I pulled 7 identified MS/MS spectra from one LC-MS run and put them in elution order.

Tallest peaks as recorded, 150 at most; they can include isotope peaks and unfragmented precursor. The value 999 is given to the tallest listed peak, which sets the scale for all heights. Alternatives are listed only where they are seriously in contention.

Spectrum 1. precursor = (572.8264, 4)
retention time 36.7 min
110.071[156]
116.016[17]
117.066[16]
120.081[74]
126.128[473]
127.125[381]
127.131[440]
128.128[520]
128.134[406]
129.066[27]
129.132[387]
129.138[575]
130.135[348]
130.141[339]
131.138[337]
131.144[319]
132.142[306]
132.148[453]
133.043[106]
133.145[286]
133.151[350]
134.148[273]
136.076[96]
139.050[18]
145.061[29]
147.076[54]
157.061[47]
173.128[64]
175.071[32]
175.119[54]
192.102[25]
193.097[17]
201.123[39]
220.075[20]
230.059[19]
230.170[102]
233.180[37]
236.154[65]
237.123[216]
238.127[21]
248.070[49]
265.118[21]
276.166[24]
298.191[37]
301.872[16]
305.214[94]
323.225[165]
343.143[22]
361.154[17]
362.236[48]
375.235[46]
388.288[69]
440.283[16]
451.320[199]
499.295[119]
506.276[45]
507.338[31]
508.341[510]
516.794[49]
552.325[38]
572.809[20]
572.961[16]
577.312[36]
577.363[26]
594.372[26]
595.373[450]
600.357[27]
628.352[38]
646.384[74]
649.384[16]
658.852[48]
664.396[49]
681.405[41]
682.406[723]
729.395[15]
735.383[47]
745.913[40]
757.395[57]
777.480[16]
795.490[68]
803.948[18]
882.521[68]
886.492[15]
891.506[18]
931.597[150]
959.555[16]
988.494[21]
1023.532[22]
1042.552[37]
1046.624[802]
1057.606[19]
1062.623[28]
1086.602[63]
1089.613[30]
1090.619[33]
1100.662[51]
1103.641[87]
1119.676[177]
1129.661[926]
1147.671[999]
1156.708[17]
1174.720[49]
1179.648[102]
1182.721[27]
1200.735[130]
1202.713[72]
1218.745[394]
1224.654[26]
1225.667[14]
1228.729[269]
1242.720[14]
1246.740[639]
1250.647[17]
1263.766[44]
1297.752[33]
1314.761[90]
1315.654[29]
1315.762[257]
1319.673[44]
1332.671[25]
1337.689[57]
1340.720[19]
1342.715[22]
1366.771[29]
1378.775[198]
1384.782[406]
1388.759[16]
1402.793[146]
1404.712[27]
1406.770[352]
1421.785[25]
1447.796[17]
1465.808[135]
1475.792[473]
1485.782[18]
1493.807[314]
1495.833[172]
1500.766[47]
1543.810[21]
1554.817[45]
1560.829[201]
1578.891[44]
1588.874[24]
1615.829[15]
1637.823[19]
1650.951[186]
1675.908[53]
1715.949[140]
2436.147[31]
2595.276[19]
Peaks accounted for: 451.320 is y1 | 508.341 is y2 | 595.373 is y3 | 298.191 is y3++ | 682.406 is y4 | 795.490 is y5 | 882.521 is y6 | 1042.552 is y7 | 362.236 is b1 | 499.295 is b2 | 931.597 is b3 | 1046.624 is b4 | 1147.671 is b5 | 1246.740 is b6 | 1406.770 is b7 | 1493.807 is b8 | 803.948 is b9++ | 577.363 is y3-H2O | 664.396 is y4-H2O | 777.480 is y5-H2O | 1224.654 is y9-H2O | 886.492 is y11-H2O++ | 1129.661 is b5-H2O | 1228.729 is b6-H2O | 1388.759 is b7-H2O | 1475.792 is b8-H2O | 1588.874 is b9-H2O | 1675.908 is b10-H2O | 1119.676 is a5 | 1218.745 is a6 | 1378.775 is a7 | 1465.808 is a8 | 117.066 is internal SG-CO | 145.061 is internal SG | 147.076 is internal SS-CO | 157.061 is internal SS-H2O | 173.128 is internal TV-CO | 175.071 is internal SS | 201.123 is internal TV | 220.075 is internal C[Carbamidomethyl]S-CO | 230.059 is internal C[Carbamidomethyl]S-H2O | 248.070 is internal C[Carbamidomethyl]S | 343.143 is internal TVC[Carbamidomethyl]-H2O | 361.154 is internal TVC[Carbamidomethyl] | 649.384 is internal K[TMTpro]DT | 110.071 is Imm-H | 133.043 is Imm-C(cam) | 305.214 is cleaved tag | 126.128 is tag reporter | 127.125 is tag reporter | 127.131 is tag reporter | 128.128 is tag reporter | 128.134 is tag reporter | 129.132 is tag reporter | 129.138 is tag reporter | 130.135 is tag reporter | 130.141 is tag reporter | 131.138 is tag reporter | 131.144 is tag reporter | 132.142 is tag reporter | 132.148 is tag reporter | 133.145 is tag reporter | 133.151 is tag reporter | 134.148 is tag reporter | 1225.667 is y9-H2O isotope
Ranking:
#1 [TMTpro]-GHK[TMTpro]DTVC[Carbamidomethyl]SLSSGK[TMTpro]: 99%
Explained intensity: 76%
Source protein: Phospholipase A-2-activating protein (Plaa, P54319)

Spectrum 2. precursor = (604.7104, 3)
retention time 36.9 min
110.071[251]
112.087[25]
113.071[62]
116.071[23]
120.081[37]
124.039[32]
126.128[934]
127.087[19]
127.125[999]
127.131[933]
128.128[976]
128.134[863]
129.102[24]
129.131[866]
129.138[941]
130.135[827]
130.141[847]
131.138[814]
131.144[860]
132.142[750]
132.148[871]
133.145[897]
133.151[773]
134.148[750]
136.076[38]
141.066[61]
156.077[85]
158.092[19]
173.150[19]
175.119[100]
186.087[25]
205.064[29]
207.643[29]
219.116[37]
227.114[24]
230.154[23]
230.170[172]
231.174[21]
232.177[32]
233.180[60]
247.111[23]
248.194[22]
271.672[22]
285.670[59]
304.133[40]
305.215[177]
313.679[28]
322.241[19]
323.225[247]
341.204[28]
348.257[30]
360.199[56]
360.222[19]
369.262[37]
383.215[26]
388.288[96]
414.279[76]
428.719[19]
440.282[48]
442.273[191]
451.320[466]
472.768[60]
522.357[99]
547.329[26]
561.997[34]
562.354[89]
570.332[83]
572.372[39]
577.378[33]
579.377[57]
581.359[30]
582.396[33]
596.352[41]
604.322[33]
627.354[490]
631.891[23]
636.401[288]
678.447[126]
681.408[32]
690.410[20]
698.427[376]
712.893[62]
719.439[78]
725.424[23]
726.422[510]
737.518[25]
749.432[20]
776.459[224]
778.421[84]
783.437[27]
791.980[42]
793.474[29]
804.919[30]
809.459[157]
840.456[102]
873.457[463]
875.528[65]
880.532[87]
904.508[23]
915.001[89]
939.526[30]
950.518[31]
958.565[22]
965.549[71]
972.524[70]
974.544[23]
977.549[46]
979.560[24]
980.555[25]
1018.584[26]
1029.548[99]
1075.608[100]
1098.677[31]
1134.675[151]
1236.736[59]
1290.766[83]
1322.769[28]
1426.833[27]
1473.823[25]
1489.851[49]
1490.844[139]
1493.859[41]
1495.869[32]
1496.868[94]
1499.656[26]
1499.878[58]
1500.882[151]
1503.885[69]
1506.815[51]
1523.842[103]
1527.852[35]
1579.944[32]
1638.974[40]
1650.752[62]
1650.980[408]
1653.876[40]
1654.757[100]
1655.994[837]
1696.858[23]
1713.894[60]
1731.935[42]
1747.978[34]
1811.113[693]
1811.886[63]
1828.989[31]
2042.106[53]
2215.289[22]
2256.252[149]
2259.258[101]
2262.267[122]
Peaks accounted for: 451.320 is y1 | 522.357 is y2 | 678.447 is y4 | 793.474 is y5 | 1018.584 is y7 | 1075.608 is y8 | 737.518 is b1 | 369.262 is b1++ | 1134.675 is b5 | 596.352 is b6++ | 1290.766 is b7 | 681.408 is b8++ | 904.508 is y6-NH3 | 305.215 is cleaved tag | 126.128 is tag reporter | 127.125 is tag reporter | 127.131 is tag reporter | 128.128 is tag reporter | 128.134 is tag reporter | 129.131 is tag reporter | 129.138 is tag reporter | 130.135 is tag reporter | 130.141 is tag reporter | 131.138 is tag reporter | 131.144 is tag reporter | 132.142 is tag reporter | 132.148 is tag reporter | 133.145 is tag reporter | 133.151 is tag reporter | 134.148 is tag reporter
Ranking:
#1 [TMTpro]-K[TMTpro]GPQDGVAK[TMTpro]: 90%
Explained intensity: 59%
Source protein: Tetratricopeptide repeat protein 17 (Ttc17, B5DEL3)

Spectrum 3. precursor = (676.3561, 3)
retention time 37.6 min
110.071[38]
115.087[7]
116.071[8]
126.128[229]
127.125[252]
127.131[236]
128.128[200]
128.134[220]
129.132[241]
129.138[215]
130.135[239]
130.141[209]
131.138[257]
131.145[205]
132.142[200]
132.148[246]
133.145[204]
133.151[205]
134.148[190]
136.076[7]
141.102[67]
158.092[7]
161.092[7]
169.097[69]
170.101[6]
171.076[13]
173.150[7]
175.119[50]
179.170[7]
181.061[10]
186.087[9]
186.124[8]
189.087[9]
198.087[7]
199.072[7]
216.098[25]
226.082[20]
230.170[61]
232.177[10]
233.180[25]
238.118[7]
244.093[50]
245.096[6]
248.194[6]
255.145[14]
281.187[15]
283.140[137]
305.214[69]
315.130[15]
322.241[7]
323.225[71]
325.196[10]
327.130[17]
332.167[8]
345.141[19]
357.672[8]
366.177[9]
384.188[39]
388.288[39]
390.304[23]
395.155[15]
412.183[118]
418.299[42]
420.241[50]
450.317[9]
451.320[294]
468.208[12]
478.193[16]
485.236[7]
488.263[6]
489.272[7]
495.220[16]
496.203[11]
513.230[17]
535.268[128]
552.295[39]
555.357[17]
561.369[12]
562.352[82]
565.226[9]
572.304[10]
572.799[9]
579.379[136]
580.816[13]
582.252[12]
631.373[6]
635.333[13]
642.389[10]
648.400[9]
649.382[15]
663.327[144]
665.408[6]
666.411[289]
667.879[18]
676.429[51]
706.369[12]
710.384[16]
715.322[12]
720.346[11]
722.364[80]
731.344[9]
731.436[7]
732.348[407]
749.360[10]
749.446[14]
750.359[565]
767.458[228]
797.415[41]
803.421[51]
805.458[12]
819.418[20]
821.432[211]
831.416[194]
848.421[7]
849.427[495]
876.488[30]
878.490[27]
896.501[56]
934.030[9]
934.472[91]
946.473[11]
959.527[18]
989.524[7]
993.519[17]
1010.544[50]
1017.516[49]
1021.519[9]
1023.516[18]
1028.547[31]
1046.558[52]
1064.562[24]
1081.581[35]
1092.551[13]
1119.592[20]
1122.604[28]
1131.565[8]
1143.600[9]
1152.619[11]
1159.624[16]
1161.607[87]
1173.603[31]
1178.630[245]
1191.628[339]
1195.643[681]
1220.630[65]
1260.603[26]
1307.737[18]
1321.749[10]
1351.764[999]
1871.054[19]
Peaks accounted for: 451.320 is y1 | 579.379 is y2 | 666.411 is y3 | 767.458 is y4 | 896.501 is y5 | 1010.544 is y6 | 1081.581 is y7 | 1178.630 is y8 | 420.241 is b1 | 535.268 is b2 | 663.327 is b3 | 750.359 is b4 | 849.427 is b5 | 946.473 is b6 | 1017.516 is b7 | 1131.565 is b8 | 1260.603 is b9 | 561.369 is y2-H2O | 562.352 is y2-NH3 | 648.400 is y3-H2O | 649.382 is y3-NH3 | 325.196 is y3-NH3++ | 749.446 is y4-H2O | 878.490 is y5-H2O | 993.519 is y6-NH3 | 1064.562 is y7-NH3 | 1161.607 is y8-NH3 | 580.816 is y8-H2O++ | 732.348 is b4-H2O | 831.416 is b5-H2O | 635.333 is a3 | 722.364 is a4 | 821.432 is a5 | 989.524 is a7 | 141.102 is internal PA-CO | 158.092 is internal AN-CO | 161.092 is internal TS-CO | 169.097 is internal PA | 171.076 is internal TS-H2O | 186.087 is internal AN | 189.087 is internal TS | 198.087 is internal QS-H2O | 216.098 is internal QS | 244.093 is internal DQ | 283.140 is internal PAN | 315.130 is internal ANE | 327.130 is internal NET-H2O | 345.141 is internal NET | 412.183 is internal PANE | 513.230 is internal PANET | 305.214 is cleaved tag | 126.128 is tag reporter | 127.125 is tag reporter | 127.131 is tag reporter | 128.128 is tag reporter | 128.134 is tag reporter | 129.132 is tag reporter | 129.138 is tag reporter | 130.135 is tag reporter | 130.141 is tag reporter | 131.138 is tag reporter | 131.145 is tag reporter | 132.142 is tag reporter | 132.148 is tag reporter | 133.145 is tag reporter | 133.151 is tag reporter | 134.148 is tag reporter | 170.101 is internal PA isotope | 245.096 is internal DQ isotope
Ranking:
#1 [TMTpro]-DDQSVPANETSQK[TMTpro]: 99%
Explained intensity: 70%
Source protein: Small ribosomal subunit protein mS31 (Mrps31, B0BN56)

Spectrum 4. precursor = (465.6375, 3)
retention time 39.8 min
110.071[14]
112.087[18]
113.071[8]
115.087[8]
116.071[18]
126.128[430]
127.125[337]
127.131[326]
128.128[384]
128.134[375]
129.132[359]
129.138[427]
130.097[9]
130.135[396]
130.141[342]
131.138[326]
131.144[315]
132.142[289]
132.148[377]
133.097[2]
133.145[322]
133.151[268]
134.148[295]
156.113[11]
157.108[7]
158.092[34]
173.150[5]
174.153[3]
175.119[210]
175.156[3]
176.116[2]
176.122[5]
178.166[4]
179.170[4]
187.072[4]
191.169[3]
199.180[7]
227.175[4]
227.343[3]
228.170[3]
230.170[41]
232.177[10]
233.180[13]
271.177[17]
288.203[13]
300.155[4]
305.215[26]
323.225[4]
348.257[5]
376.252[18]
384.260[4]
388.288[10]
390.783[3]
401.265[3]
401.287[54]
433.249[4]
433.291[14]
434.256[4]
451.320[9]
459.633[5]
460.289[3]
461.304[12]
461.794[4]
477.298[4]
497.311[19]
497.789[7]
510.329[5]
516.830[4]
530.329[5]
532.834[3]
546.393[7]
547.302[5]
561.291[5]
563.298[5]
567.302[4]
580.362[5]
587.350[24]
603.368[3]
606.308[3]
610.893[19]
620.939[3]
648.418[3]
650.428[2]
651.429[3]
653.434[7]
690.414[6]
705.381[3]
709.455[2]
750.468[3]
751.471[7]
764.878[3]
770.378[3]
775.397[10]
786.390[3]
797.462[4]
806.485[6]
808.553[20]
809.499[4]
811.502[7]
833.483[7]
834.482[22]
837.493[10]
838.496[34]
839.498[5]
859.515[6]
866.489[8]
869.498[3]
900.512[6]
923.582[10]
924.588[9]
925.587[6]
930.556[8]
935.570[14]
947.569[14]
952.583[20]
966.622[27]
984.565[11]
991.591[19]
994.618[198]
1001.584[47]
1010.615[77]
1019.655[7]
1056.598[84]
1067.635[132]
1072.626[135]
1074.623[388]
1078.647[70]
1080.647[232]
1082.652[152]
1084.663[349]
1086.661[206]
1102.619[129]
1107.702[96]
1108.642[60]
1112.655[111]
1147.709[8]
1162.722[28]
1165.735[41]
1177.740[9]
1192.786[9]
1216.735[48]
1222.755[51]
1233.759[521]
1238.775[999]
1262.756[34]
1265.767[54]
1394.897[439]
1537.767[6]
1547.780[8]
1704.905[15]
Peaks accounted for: 175.119 is y1 | 288.203 is y2 | 401.287 is y3 | 530.329 is y4 | 587.350 is y5 | 1019.655 is y6 | 510.329 is y6++ | 376.252 is b1 | 808.553 is b2 | 433.291 is b3++ | 994.618 is b4 | 1107.702 is b5 | 610.893 is b6++ | 157.108 is y1-H2O | 158.092 is y1-NH3 | 271.177 is y2-NH3 | 384.260 is y3-NH3 | 348.257 is a1 | 966.622 is a4 | 459.633 is precursor-H2O+++ | 1394.897 is precursor | 112.087 is Imm-R-NH3 | 305.215 is cleaved tag | 126.128 is tag reporter | 127.125 is tag reporter | 127.131 is tag reporter | 128.128 is tag reporter | 128.134 is tag reporter | 129.132 is tag reporter | 129.138 is tag reporter | 130.135 is tag reporter | 130.141 is tag reporter | 131.138 is tag reporter | 131.144 is tag reporter | 132.142 is tag reporter | 132.148 is tag reporter | 133.145 is tag reporter | 133.151 is tag reporter | 134.148 is tag reporter | 176.122 is y1 isotope
Ranking:
#1 [TMTpro]-AK[TMTpro]GEILR: 90%
Explained intensity: 60%
Source protein: WD repeat-containing protein 7 (Wdr7, Q9ERH3)

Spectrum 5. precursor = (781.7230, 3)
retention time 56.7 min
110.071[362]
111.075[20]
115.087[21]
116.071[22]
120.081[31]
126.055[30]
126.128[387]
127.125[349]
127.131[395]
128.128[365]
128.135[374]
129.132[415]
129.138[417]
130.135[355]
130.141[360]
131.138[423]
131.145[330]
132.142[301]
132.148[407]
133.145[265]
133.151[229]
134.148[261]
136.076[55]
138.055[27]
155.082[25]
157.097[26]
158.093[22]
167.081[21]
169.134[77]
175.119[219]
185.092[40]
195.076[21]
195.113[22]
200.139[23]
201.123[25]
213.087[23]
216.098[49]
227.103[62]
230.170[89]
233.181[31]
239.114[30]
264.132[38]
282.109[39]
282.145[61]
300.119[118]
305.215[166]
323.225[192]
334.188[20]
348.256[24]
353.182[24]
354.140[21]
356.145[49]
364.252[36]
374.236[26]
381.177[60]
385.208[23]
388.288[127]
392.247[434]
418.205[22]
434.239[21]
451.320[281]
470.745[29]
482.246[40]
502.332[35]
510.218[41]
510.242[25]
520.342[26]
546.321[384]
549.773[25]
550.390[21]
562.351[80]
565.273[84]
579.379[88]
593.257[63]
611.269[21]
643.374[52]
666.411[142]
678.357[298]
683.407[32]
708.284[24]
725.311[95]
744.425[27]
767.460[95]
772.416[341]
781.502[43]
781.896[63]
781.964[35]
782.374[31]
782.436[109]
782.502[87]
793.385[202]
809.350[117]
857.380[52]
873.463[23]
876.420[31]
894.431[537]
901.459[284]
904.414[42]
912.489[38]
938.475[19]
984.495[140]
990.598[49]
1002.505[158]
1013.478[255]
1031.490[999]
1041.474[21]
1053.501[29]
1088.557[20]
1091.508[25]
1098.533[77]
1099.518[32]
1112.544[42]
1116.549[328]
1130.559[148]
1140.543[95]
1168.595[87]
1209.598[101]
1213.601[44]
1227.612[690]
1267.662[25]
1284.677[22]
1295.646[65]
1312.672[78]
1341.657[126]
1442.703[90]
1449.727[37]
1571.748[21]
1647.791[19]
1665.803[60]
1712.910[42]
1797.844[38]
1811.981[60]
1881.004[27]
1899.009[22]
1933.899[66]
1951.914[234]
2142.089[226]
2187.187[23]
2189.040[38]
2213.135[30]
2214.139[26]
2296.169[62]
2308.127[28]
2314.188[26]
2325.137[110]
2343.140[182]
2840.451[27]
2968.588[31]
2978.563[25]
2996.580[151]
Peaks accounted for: 175.119 is y1 | 418.205 is y3 | 565.273 is y4 | 678.357 is y5 | 793.385 is y6 | 894.431 is y7 | 1031.490 is y8 | 1130.559 is y9 | 1227.612 is y10 | 1341.657 is y11 | 1442.703 is y12 | 1571.748 is y13 | 1797.844 is y15 | 1951.914 is y17 | 392.247 is b1 | 546.321 is b3 | 643.374 is b4 | 772.416 is b5 | 901.459 is b6 | 1002.505 is b7 | 1116.549 is b8 | 1213.601 is b9 | 1312.672 is b10 | 1449.727 is b11 | 1665.803 is b13 | 158.093 is y1-NH3 | 876.420 is y7-H2O | 1013.478 is y8-H2O | 1112.544 is y9-H2O | 1209.598 is y10-H2O | 1933.899 is y17-H2O | 984.495 is b7-H2O | 1098.533 is b8-H2O | 1099.518 is b8-NH3 | 1295.646 is b10-NH3 | 1647.791 is b13-H2O | 364.252 is a1 | 744.425 is a5 | 873.463 is a6 | 1088.557 is a8 | 1284.677 is a10 | 2343.140 is precursor | 155.082 is internal PG | 216.098 is internal TN | 227.103 is internal PE | 239.114 is internal HT | 334.188 is internal PVH | 354.140 is internal HTD | 356.145 is internal PEE | 381.177 is internal PGPE | 510.218 is internal PGPEE | 611.269 is internal PGPEET | 110.071 is Imm-H | 120.081 is Imm-F | 305.215 is cleaved tag | 126.128 is tag reporter | 127.125 is tag reporter | 127.131 is tag reporter | 128.128 is tag reporter | 128.135 is tag reporter | 129.132 is tag reporter | 129.138 is tag reporter | 130.135 is tag reporter | 130.141 is tag reporter | 131.138 is tag reporter | 131.145 is tag reporter | 132.142 is tag reporter | 132.148 is tag reporter | 133.145 is tag reporter | 133.151 is tag reporter | 134.148 is tag reporter | 111.075 is Imm-H isotope
Ranking:
#1 [TMTpro]-SPGPEETNPVHTDIFQDR: 99%
Explained intensity: 76%
Source protein: Fractalkine (Cx3cl1, O55145)

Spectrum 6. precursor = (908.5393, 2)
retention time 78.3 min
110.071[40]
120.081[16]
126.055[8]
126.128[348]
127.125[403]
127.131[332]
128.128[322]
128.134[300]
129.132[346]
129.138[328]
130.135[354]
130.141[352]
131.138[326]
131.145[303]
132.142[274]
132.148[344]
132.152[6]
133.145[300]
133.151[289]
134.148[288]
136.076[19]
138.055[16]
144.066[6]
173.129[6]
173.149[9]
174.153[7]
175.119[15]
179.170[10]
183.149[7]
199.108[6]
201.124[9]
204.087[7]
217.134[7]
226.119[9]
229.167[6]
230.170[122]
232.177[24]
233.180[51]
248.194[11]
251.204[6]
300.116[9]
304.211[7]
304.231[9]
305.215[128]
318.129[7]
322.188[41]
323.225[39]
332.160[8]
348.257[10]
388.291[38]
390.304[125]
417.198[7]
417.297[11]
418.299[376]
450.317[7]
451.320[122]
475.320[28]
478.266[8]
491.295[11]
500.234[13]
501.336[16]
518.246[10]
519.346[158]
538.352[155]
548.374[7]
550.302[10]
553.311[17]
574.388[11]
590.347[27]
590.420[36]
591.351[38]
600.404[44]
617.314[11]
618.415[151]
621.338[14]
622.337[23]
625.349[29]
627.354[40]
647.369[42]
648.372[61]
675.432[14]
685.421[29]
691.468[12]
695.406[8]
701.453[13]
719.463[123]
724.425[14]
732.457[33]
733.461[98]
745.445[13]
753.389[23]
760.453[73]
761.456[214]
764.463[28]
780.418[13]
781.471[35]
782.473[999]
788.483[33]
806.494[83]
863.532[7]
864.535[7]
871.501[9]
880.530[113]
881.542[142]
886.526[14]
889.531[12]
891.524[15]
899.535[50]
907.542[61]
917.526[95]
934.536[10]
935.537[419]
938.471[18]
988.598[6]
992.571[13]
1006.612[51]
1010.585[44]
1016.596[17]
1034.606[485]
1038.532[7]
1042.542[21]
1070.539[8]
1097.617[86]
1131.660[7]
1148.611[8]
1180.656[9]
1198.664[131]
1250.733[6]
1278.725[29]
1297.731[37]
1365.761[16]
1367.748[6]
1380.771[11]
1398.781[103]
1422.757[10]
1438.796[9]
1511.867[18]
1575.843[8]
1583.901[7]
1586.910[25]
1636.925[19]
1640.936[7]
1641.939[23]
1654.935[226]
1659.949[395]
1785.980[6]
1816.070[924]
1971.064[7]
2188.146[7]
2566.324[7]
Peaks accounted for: 451.320 is y1 | 538.352 is y2 | 685.421 is y3 | 782.473 is y4 | 881.542 is y5 | 1010.585 is y6 | 1097.617 is y7 | 1198.664 is y8 | 1297.731 is y9 | 1398.781 is y10 | 418.299 is b1 | 519.346 is b2 | 618.415 is b3 | 719.463 is b4 | 806.494 is b5 | 935.537 is b6 | 1034.606 is b7 | 1131.660 is b8 | 1278.725 is b9 | 1365.761 is b10 | 764.463 is y4-H2O | 863.532 is y5-H2O | 992.571 is y6-H2O | 1180.656 is y8-H2O | 1380.771 is y10-H2O | 501.336 is b2-H2O | 600.404 is b3-H2O | 701.453 is b4-H2O | 788.483 is b5-H2O | 917.526 is b6-H2O | 1016.596 is b7-H2O | 390.304 is a1 | 590.420 is a3 | 691.468 is a4 | 907.542 is a6 | 1006.612 is a7 | 1250.733 is a9 | 899.535 is precursor-H2O++ | 1816.070 is precursor | 173.129 is internal TV-CO | 201.124 is internal TV | 300.116 is internal TSE-H2O | 318.129 is internal TSE | 332.160 is internal PFS | 417.198 is internal VTSE | 120.081 is Imm-F | 305.215 is cleaved tag | 126.128 is tag reporter | 127.125 is tag reporter | 127.131 is tag reporter | 128.128 is tag reporter | 128.134 is tag reporter | 129.132 is tag reporter | 129.138 is tag reporter | 130.135 is tag reporter | 130.141 is tag reporter | 131.138 is tag reporter | 131.145 is tag reporter | 132.142 is tag reporter | 132.148 is tag reporter | 132.152 is tag reporter | 133.145 is tag reporter | 133.151 is tag reporter | 134.148 is tag reporter | 864.535 is y5-H2O isotope
Ranking:
#1 [TMTpro]-ITVTSEVPFSK[TMTpro]: 99%
Explained intensity: 81%

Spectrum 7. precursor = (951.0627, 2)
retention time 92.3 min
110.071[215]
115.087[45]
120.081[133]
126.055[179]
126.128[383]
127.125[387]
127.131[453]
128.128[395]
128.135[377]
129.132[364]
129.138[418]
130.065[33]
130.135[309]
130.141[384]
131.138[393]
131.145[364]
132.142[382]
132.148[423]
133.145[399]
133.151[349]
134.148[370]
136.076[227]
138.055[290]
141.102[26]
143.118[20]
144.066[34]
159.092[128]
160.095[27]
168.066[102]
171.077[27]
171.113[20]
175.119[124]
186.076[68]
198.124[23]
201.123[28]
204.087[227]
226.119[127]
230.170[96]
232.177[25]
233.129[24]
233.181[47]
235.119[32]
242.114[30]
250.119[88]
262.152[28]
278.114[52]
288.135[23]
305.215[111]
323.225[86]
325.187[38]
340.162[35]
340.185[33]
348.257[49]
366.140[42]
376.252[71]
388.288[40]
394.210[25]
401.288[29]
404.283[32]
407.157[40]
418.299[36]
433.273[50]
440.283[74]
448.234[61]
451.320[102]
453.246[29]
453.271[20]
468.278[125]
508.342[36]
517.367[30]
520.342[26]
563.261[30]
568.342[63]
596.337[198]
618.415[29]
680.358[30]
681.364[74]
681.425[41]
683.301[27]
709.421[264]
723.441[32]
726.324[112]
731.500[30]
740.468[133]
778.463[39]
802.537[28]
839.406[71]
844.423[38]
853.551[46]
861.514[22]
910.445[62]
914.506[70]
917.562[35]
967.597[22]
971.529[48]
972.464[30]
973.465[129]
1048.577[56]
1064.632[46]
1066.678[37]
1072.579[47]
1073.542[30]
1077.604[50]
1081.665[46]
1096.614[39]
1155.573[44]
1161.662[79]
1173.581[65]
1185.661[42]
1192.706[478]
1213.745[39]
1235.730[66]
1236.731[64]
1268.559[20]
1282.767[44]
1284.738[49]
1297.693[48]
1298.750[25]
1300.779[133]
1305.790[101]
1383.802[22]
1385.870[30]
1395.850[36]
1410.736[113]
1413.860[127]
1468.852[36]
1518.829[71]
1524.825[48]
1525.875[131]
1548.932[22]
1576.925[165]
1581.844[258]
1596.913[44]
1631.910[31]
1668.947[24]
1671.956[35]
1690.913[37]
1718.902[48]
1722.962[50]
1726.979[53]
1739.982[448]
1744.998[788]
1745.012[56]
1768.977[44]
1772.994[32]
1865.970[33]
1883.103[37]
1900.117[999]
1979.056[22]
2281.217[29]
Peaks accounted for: 175.119 is y1 | 401.288 is y3 | 740.468 is y6 | 853.551 is y7 | 967.597 is y8 | 1192.706 is y10 | 1305.790 is y11 | 1468.852 is y12 | 1525.875 is y13 | 376.252 is b1 | 433.273 is b2 | 596.337 is b3 | 709.421 is b4 | 1048.577 is b7 | 1161.662 is b8 | 723.441 is y6-NH3 | 348.257 is a1 | 568.342 is a3 | 681.425 is a4 | 325.187 is internal NIP | 340.162 is internal PQN | 340.185 is internal PLE | 453.246 is internal LPQN | 453.271 is internal IPLE | 136.076 is Imm-Y | 305.215 is cleaved tag | 126.128 is tag reporter | 127.125 is tag reporter | 127.131 is tag reporter | 128.128 is tag reporter | 128.135 is tag reporter | 129.132 is tag reporter | 129.138 is tag reporter | 130.135 is tag reporter | 130.141 is tag reporter | 131.138 is tag reporter | 131.145 is tag reporter | 132.142 is tag reporter | 132.148 is tag reporter | 133.145 is tag reporter | 133.151 is tag reporter | 134.148 is tag reporter
Ranking:
#1 [TMTpro]-AGYLPQNIPLEIIR: 99%
Explained intensity: 50%

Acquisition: The sample was prepared from Rattus norvegicus. Digestion of the proteins employed trypsin. MS/MS acquired on Q Exactive HF.